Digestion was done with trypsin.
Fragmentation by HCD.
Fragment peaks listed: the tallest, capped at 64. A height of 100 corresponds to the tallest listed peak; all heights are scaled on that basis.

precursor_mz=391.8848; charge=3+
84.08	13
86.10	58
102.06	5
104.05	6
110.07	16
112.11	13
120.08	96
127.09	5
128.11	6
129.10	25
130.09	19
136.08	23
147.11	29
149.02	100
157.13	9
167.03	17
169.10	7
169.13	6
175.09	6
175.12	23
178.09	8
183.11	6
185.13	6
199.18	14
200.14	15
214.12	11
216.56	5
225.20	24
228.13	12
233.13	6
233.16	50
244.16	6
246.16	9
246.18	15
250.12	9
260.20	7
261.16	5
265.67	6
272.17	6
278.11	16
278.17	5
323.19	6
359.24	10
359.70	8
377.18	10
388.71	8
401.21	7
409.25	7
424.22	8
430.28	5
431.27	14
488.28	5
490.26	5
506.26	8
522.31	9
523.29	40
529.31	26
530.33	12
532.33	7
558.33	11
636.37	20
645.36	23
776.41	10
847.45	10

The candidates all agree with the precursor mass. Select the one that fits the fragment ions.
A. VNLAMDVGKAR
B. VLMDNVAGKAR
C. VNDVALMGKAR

Answer A: VNLAMDVGKAR.

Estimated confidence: secure
Labelled peaks:
y1: 175.12
y2: 246.16
y4: 431.27
y5: 530.33
y5 2+: 265.67
y6: 645.36
y6 2+: 323.19
y7: 776.41
y7 2+: 388.71
y8: 847.45
y8 2+: 424.22
b2: 214.12
immonium K-NH3: 84.08
immonium L/I: 86.10
immonium M: 104.05